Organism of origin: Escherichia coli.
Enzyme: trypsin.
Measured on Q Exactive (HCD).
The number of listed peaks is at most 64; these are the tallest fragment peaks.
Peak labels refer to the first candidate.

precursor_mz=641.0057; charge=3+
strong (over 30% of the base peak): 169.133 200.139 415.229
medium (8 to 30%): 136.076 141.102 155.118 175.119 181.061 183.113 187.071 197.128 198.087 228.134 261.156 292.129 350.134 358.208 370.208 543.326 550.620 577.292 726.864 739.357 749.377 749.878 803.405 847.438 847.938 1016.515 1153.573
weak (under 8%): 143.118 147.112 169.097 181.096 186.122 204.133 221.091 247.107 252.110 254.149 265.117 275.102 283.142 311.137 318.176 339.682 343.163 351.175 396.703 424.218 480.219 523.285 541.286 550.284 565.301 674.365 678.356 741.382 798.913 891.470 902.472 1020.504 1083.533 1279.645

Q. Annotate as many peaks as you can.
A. 261.156 = y3 +KGG; 318.176 = y4 +G; 415.229 = y5 +P; 543.326 = y6 +K; 674.365 = y7 +M; 803.405 = y8 +E; 902.472 = y9 +V; 1016.515 = y10 +N; 1153.573 = y11 +H; 577.292 = y11++; 749.377 = y15++; 798.913 = y16++ +V; 847.438 = y17++ +P; 228.134 = b2 +NI; 200.139 = a2; 254.149 = internal PVG; 343.163 = internal NVE; 351.175 = internal VHN; 480.219 = internal HNVE; 749.878 = y15++ iso1; 847.938 = y17++ iso1

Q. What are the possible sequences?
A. NIPVGSTVHNVEMKPGKGG
Probability: 99%
Could also be: none close